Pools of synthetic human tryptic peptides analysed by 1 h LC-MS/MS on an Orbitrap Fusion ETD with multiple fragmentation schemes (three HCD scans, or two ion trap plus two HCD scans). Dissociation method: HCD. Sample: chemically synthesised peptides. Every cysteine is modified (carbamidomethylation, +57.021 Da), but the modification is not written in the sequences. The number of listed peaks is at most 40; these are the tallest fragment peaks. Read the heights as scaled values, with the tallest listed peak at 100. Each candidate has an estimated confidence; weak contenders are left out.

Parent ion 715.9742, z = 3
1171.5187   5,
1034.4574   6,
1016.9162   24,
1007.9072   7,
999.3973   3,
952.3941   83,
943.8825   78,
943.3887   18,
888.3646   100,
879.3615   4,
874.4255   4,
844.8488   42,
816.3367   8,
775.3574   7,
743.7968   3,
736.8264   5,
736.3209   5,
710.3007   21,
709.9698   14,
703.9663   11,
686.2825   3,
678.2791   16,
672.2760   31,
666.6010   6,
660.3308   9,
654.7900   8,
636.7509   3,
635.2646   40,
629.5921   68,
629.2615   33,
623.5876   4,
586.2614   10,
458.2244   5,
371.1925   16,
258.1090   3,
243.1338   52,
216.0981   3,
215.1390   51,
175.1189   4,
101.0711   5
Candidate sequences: {"LEQSGCYHHCVDENIER": "99%"}
Modified residues: only the fixed ones
Molecular formula: C87H132N28O32S2
Calculated monoisotopic mass: 2144.9004 Da
Mass error: +0.2 ppm
Neutral mass: 2144.901 Da
Fragment matches: 888.3646 = y14++ | 952.3941 = y15++ | 943.8825 = y15-NH3++ | 243.1338 = b2 | 215.1390 = a2 | 844.8488 = y13++ | 635.2646 = y15+++ | 1016.9162 = y16++ | 710.3007 = p-NH3+++ | 943.3887 = y15-H2O++ | 371.1925 = b3 | 678.2791 = y16+++ | 709.9698 = p-H2O+++ | 586.2614 = y9++ | 660.3308 = y5 | 816.3367 = y12++ | 654.7900 = y10++ | 775.3574 = y6 | 1007.9072 = y16-H2O++ | 1034.4574 = y8 | 101.0711 = imm. Q | 736.8264 = y11++ isotope | 1171.5187 = y9 | 736.3209 = y11++ | 458.2244 = b4 | 175.1189 = y1 | 874.4255 = y7 | 879.3615 = y14-H2O++ | 258.1090 = int(EQ) | 743.7968 = b12++ | 216.0981 = int(QS) | 636.7509 = b10++ | 686.2825 = b11++